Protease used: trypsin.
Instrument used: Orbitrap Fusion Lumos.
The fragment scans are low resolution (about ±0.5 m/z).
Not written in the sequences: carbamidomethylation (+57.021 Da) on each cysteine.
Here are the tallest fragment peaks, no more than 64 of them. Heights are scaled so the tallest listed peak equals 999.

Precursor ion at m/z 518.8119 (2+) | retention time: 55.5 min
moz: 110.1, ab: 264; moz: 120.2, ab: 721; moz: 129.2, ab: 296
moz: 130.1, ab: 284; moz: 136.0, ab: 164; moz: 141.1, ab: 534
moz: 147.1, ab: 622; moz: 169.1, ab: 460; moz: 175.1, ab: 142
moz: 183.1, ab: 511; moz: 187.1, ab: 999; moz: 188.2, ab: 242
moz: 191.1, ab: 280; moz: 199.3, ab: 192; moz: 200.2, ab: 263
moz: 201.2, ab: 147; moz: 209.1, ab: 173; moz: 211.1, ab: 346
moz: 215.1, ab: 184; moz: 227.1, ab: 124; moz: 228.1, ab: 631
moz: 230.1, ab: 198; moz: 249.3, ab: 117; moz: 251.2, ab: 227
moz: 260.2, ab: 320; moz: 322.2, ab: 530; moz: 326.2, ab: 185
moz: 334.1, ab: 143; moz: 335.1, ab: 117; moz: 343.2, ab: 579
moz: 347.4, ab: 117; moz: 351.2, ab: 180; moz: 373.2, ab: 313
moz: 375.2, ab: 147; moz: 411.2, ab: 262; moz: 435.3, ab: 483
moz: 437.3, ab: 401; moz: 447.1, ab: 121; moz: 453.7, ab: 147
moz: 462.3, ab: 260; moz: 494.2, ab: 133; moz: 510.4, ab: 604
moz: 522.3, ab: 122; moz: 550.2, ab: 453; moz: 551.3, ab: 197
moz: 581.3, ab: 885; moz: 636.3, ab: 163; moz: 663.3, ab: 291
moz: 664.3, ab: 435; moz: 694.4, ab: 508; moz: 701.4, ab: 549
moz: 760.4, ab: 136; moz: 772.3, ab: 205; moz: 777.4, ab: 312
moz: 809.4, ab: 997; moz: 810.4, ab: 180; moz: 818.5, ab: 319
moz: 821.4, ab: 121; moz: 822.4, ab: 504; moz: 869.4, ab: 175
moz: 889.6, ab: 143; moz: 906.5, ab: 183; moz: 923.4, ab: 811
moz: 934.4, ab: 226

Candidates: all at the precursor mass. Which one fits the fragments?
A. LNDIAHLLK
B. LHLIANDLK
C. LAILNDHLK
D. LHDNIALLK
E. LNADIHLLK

Answer: A, LNDIAHLLK. Matched ions (b and y): 14 for A, 7 for B, 6 for C, 8 for D and 10 for E.

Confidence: confident
Matched peaks: immonium H = 110.1, y1 = 147.1, a2 = 200.2, b2-NH3 = 211.1, b2 = 228.1, y2 = 260.2, b3 = 343.2, y3 = 373.2, y8²⁺ = 462.3, y5 = 581.3, a6 = 636.3, b6 = 664.3, y6 = 694.4, b7-NH3 = 760.4, b7 = 777.4, y7 = 809.4, y7 M+1 = 810.4, y8 = 923.4